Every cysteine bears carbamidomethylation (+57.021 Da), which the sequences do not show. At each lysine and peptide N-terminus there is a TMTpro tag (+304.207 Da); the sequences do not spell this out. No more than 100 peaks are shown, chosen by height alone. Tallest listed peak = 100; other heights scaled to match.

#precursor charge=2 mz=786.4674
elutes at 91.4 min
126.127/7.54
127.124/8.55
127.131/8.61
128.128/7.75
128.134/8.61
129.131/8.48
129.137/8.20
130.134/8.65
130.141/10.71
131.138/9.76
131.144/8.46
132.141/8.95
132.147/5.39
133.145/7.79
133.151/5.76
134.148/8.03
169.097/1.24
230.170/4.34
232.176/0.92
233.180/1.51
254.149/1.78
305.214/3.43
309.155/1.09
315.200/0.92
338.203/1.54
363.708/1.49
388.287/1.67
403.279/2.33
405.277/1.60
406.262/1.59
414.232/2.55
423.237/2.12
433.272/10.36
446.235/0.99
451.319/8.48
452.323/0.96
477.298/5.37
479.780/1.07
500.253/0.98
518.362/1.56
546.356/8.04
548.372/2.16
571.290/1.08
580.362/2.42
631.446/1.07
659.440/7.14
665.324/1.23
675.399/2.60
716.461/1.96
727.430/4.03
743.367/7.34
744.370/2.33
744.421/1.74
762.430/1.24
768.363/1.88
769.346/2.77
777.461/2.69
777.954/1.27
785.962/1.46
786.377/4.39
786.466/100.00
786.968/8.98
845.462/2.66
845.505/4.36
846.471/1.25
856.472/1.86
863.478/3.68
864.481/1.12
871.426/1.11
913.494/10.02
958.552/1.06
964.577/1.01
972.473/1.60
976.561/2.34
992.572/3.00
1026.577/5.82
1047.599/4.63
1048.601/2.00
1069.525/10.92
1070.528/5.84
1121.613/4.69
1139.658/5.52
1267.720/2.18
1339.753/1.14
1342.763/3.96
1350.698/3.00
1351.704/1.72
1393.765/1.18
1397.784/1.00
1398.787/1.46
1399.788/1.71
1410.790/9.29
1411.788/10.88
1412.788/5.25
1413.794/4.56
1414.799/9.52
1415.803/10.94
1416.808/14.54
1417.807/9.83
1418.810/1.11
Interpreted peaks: tag reporter (126.127); tag reporter (127.124); tag reporter (127.131); tag reporter (128.128); tag reporter (128.134); tag reporter (129.131); tag reporter (129.137); tag reporter (130.134); tag reporter (130.141); tag reporter (131.138); tag reporter (131.144); tag reporter (132.141); tag reporter (132.147); tag reporter (133.145); tag reporter (133.151); tag reporter (134.148); intact tag (305.214); a1 (405.277); b1 (433.272); y1 (451.319); y1 M+1 (452.323); a2 (518.362); b2 (546.356); y2 (580.362); a3 (631.446); b3 (659.440); b4 (716.461); y3 (727.430); precursor-H2O^2+ (777.461); precursor^2+ (786.466); precursor^2+ M+1 (786.968); b5 (845.505); y4 (856.472); y5 (913.494); a6 (964.577); b6 (992.572); y6 (1026.577); b7 (1121.613); y7 (1139.658)
Candidates, best first:
1) QLLGEFEK, probability 99%
PTMs: only the fixed ones | Molecular formula: C60[13C]14H120N12[15N]4O20 | Theoretical neutral mass: 1570.9216 Da | Precursor mass error: -0.9 ppm | Intensity explained: 63% | Bond coverage: 7 of 7 | Organism: Homo sapiens | Order taken from the database: none

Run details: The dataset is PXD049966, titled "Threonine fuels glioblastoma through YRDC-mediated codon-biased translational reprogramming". Species of origin: Homo sapiens. Cell pellets lysed in NP-40 buffer with protease and phosphatase inhibitors; 50 µg protein trypsin-digested, TMTpro labelled, fractionated, and analysed on an Orbitrap Fusion Lumos with MS2 acquisition. Sample details: strain: GSC456; material: glioblastoma stem cells; health: glioblastoma; fraction: 04. Protein digestion was performed with trypsin. The fragmentation method was HCD, and the measurements were made on Orbitrap Fusion Lumos.